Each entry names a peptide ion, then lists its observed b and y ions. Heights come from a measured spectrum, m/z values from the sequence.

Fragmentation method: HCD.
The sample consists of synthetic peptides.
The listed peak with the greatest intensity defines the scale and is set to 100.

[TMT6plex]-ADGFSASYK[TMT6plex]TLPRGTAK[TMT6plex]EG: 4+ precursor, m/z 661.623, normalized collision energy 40
301.2073 <35> [b1]
416.2343 <100> [b2]
473.2557 <38> [b3]
522.8036 <15> [y8++]
562.3398 <28> [y3]
579.3456 <12> [y9++]
593.6891 <6> [y12+++]
618.3489 <23> [b13+++]
620.3242 <43> [b4]
622.6998 <21> [y13+++]
629.8694 <17> [y10++]
633.3769 <35> [y4]
637.3561 <6> [b14+++]
646.3788 <17> [y14+++]
675.3895 <18> [y15+++]
693.3769 <46> [b9++]
707.3562 <48> [b5]
724.4124 <9> [y16+++]
734.4246 <17> [y5]
743.4195 <93> [y17+++]
743.9008 <61> [b10++]
778.3933 <30> [b6]
781.7618 <32> [y18+++]
791.4460 <60> [y6]
800.4427 <35> [b11++]
808.4984 <10> [y11++]
865.4253 <21> [b7]
890.0301 <13> [y12++]
933.5461 <11> [y13++]
969.0646 <7> [y14++]
1012.5807 <15> [y15++]
1044.6000 <10> [y8]
1114.6256 <9> [y17++]

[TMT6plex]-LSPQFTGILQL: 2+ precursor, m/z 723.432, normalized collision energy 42
132.1019 <10> [y1]
260.1605 <11> [y2]
343.2543 <37> [b1]
373.2445 <2> [y3]
430.2863 <95> [b2]
527.3391 <3> [b3]
655.3976 <100> [b4]
802.4661 <25> [b5]
903.5137 <21> [b6]
960.5352 <83> [b7]
1073.6193 <12> [b8]
1186.7034 <2> [b9]

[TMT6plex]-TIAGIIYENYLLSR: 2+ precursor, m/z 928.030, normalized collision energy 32
175.1190 <35> [y1]
262.1510 <11> [y2]
331.2179 <100> [b1]
375.2350 <11> [y3]
444.3019 <82> [b2]
488.3191 <8> [y4]
515.3391 <72> [b3]
572.3605 <50> [b4]
651.3824 <7> [y5]
670.8641 <1> [y11++]
685.4446 <70> [b5]
765.4254 <36> [y6]
798.5287 <69> [b6]
894.4680 <14> [y7]
961.5920 <18> [b7]
1057.5312 <37> [y8]
1090.6345 <22> [b8]
1170.6154 <45> [y9]
1204.6775 <16> [b9]
1283.6995 <11> [y10]
1340.7208 <48> [y11]
1367.7408 <10> [b10]
1411.7579 <52> [y12]
1480.8250 <11> [b11]
1524.8420 <33> [y13]
1593.9089 <5> [b12]
1680.9410 <6> [b13]

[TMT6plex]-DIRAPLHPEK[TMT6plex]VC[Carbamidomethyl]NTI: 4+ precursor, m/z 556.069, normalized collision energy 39
132.1019 <8> [y1]
233.1496 <10> [y2]
307.6948 <9> [b3++]
343.2133 <6> [b4++]
344.8766 <3> [b7+++]
345.1971 <100> [b1]
391.7397 <6> [b5++]
420.2417 <5> [b9+++]
448.2818 <35> [b6++]
458.2812 <5> [b2]
516.8112 <73> [b7++]
539.3276 <15> [b10+++]
572.3505 <11> [b11+++]
614.3823 <2> [b3]
625.6940 <6> [b12+++]
626.3591 <6> [y14+++]
629.8589 <5> [b9++]
663.7083 <15> [b13+++]
685.4194 <2> [b4]
697.3909 <1> [b14+++]
895.5563 <5> [b6]
963.5494 <2> [y6]
1032.6152 <3> [b7]
1189.6448 <1> [y8]